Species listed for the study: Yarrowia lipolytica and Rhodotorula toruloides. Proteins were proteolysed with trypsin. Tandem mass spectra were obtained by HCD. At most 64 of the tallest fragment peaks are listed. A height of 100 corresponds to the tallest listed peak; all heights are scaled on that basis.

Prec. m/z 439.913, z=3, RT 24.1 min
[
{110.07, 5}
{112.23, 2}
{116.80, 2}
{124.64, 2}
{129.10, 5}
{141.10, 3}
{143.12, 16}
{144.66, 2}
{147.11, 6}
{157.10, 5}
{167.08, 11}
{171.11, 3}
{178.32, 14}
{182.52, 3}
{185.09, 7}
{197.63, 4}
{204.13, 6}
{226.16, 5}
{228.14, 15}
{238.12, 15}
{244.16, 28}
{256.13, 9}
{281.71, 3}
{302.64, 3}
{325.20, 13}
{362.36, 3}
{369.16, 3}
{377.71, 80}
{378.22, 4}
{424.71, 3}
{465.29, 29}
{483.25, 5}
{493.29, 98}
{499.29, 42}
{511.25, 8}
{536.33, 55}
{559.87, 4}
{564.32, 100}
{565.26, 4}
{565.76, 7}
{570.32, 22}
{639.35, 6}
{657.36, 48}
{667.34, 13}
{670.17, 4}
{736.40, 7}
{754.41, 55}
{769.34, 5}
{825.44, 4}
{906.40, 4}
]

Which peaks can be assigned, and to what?
y1 at 147.11, y2 at 244.16, y5 at 499.29, y6 at 570.32, y7 at 657.36, y8 at 754.41, y8^2 at 377.71, y9 at 825.44, b2 at 228.14, b3 at 325.20, b5 at 493.29, b6 at 564.32, y1-H2O at 129.10, y2-H2O at 226.16, y8-H2O at 736.40, a5 at 465.29, a6 at 536.33, internal PS-CO at 157.10, internal PS-H2O at 167.08, internal PS at 185.09, internal APS-H2O at 238.12, internal APS at 256.13, internal PSAPSA at 511.25

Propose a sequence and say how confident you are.
RAPPAAPSAPSAPK
Confidence in the match: confident, 99%

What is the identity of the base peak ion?
m/z 564.32 is due to b6, that is, the first 6 residues (RAPPAA), charge 1+.

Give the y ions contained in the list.
y1, y2, y5, y6, y7, y8 and y9.

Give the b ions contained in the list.
b2, b3, b5 and b6.

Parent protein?
RHTO0S03e01640g1_1 (RHTO0S_03e01640g, A0A061AKA8, Rhodotorula toruloides), residues 1140 to 1153; the same sequence is also encoded elsewhere (other genes: 2).